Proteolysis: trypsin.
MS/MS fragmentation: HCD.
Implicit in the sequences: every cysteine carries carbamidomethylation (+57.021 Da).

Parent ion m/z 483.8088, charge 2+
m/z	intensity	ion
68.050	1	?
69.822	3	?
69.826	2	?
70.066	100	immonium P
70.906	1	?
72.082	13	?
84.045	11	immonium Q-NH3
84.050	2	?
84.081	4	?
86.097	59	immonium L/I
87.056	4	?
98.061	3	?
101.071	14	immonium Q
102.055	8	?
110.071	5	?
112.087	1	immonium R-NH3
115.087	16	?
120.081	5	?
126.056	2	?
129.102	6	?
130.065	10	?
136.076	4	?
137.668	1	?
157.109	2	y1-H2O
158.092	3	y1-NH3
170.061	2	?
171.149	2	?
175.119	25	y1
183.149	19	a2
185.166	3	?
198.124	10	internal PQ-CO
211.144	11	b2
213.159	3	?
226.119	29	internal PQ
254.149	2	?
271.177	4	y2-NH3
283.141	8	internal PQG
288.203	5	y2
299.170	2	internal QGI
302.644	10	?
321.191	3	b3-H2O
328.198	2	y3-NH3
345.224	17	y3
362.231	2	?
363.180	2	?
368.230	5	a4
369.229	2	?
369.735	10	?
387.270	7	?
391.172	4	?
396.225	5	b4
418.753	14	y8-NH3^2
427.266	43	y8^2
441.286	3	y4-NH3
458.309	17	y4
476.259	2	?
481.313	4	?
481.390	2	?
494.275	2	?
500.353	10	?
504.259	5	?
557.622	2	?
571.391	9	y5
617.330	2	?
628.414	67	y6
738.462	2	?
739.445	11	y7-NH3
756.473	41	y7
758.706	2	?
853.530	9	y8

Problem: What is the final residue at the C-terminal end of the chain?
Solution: Arginine, written R.

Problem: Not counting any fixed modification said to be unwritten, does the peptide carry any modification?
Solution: No, there is none to report.

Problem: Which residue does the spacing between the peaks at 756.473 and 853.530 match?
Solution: The difference is 97.057, which corresponds to proline (P), residue mass 97.053.

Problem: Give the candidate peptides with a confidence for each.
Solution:
#1 LPQGILGIR (firm)

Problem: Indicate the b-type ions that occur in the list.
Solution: b2 and b4.

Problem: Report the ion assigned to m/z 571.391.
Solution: The annotation at m/z 571.391 is y5, which stands for the last 5 residues (ILGIR), charge 1+.